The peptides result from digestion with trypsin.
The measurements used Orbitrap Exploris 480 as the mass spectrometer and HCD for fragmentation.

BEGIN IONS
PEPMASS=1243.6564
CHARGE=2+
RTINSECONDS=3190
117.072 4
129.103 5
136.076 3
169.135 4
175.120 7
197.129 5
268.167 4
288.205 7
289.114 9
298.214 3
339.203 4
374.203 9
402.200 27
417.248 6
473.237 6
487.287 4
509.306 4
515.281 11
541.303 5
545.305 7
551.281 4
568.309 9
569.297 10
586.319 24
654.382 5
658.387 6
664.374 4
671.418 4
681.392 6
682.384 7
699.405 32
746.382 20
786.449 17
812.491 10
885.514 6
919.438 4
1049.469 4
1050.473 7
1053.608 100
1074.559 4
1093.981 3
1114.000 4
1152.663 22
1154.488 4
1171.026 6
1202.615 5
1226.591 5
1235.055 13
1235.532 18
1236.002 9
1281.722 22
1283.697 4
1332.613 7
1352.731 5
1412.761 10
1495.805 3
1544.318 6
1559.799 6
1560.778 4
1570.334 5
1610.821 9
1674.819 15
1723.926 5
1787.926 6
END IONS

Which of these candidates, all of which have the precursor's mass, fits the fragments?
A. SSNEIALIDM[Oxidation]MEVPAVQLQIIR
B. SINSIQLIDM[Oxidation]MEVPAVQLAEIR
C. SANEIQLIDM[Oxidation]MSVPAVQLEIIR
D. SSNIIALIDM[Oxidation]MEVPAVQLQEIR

D, namely SSNIIALIDM[Oxidation]MEVPAVQLQEIR. b and y ions matched: 3 for A, 5 for B, 2 for C and 21 for D.

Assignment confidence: very high
Peak identities: 175.120 = y1; 288.205 = y2; 417.248 = y3; 545.305 = y4; 658.387 = y5; 786.449 = y6; 885.514 = y7; 1053.608 = y9; 1152.663 = y10; 1281.722 = y11; 1412.761 = y12; 1559.799 = y13; 1674.819 = y14; 1787.926 = y15; 289.114 = b3; 402.200 = b4; 515.281 = b5; 586.319 = b6; 699.405 = b7; 812.491 = b8; 1074.559 = b10; 1495.805 = y13-64; 1610.821 = y14-64; 568.309 = b6-18; 569.297 = b6-17; 681.392 = b7-18; 682.384 = b7-17; 374.203 = a4; 487.287 = a5; 169.135 = int. VP-28; 197.129 = int. VP; 268.167 = int. VPA; 298.214 = int. IIA; 509.306 = int. PAVQL